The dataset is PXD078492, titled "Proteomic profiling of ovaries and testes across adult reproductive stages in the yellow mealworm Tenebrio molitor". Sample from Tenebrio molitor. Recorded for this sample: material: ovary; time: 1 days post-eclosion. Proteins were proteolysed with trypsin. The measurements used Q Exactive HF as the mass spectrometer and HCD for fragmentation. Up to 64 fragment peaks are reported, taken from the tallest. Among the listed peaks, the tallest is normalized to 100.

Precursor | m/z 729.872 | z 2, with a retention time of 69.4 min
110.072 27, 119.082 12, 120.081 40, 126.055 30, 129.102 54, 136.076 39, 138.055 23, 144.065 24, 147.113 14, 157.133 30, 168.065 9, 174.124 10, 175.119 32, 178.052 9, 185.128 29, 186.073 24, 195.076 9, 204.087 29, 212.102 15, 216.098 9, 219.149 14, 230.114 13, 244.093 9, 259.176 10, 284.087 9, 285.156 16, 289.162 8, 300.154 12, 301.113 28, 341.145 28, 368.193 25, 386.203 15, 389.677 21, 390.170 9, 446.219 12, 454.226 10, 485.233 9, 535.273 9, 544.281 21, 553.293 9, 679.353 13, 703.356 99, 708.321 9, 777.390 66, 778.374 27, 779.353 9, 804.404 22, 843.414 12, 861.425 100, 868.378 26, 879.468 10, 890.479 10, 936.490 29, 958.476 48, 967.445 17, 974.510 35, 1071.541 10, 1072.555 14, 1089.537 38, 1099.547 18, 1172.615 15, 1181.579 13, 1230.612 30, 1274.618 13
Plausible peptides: {"ALGQDLGTPASC[Carbamidomethyl]LR": "99%"}
Modifications: carbamidomethylation on C12
Theoretical neutral mass: 1457.7297 Da
Explained intensity: 31%
Bond coverage: 7 of 13
Organism: Tenebrio molitor
Observed mass: 1457.729 Da
Residues the ladder does not order: A1-L2, G3-Q4, P9-L13
Peak identities: 157.133 a2, 175.119 y1, 185.128 b2, 301.113 int GQD, 485.233 b5, 703.356 y6, 804.404 y7, 843.414 y8-H2O, 861.425 y8, 974.510 y9, 1089.537 y10, 1274.618 y12